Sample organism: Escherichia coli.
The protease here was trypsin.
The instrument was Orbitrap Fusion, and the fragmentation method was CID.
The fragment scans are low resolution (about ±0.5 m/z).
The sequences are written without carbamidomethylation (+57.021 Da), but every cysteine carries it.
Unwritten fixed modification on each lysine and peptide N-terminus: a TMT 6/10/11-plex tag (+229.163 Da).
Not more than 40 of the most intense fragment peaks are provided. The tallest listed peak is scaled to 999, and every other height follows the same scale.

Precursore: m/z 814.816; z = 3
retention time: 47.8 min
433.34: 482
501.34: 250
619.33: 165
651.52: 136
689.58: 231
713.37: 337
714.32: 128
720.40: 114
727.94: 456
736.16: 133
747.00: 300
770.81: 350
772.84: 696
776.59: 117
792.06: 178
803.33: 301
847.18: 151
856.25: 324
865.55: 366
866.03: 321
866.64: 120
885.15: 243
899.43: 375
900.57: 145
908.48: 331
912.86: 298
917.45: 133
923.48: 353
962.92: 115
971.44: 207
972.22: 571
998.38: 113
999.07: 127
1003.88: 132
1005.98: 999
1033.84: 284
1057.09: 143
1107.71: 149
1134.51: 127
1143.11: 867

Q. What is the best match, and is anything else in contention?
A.
1. TGIPDADKVNIQIADGK (confidence 99%)

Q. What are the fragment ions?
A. 1005.98 [b15++], 772.84 [y10++], 433.34 [y2+], 899.43 [b7+], 865.55 [y12++], 923.48 [y13++], 713.37 [b5+], 856.25 [b12++], 912.86 [b13++], 501.34 [b3+], 971.44 [y14++], 792.06 [b11++], 619.33 [y4+], 847.18 [b12-H2O++], 900.57 [b7+ isotope], 1057.09 [y16++], 714.32 [b5+ isotope]

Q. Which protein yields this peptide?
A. Potassium binding protein Kbp (kbp, P0ADE6), residues 38 to 54.

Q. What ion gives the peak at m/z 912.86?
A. Ion: b13++. m/z: 912.86. Corresponds to the first 13 residues (TGIPDADKVNIQI), charge 2+.

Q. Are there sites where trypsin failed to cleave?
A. 1 found, after K8.

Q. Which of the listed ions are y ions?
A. y2, y4, y10, y12, y13, y14 and y16.